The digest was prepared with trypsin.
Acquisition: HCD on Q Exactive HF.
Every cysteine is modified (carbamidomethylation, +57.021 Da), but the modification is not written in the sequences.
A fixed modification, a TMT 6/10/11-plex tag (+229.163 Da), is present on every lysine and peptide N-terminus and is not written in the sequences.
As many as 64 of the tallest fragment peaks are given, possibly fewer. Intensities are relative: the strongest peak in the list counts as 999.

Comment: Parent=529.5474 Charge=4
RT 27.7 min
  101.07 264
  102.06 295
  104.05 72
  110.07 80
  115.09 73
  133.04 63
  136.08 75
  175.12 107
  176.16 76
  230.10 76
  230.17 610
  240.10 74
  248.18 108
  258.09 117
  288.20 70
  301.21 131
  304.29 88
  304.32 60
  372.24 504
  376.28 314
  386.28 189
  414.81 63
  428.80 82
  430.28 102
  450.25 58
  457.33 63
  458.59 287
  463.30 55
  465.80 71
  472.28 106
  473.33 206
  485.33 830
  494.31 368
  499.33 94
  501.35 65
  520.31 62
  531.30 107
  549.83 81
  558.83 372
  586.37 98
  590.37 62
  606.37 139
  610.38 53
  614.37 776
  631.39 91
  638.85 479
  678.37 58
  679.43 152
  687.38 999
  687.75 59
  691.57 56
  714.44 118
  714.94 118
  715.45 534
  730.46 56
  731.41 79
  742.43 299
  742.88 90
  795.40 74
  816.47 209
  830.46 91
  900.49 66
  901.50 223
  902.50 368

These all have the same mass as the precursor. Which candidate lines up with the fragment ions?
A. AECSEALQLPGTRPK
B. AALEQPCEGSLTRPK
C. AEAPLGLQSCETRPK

The answer is B.

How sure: 0.99
Ion assignments: Imm-Q (101.07), Imm-E (102.06), Imm-C(cam) (133.04), internal PC-CO (230.10), intact tag (230.17), internal PC (258.09), b1 (301.21), b2 (372.24), y1 (376.28), a3 (457.33), y10³⁺ (458.59), y6²⁺ (465.80), y2 (473.33), b3 (485.33), y7²⁺ (494.31), y8-H2O²⁺ (549.83), y8²⁺ (558.83), b4 (614.37), y9²⁺ (638.85), y10-H2O²⁺ (678.37), y10²⁺ (687.38), a5 (714.44), b5 (742.43), y11-NH3²⁺ (742.88)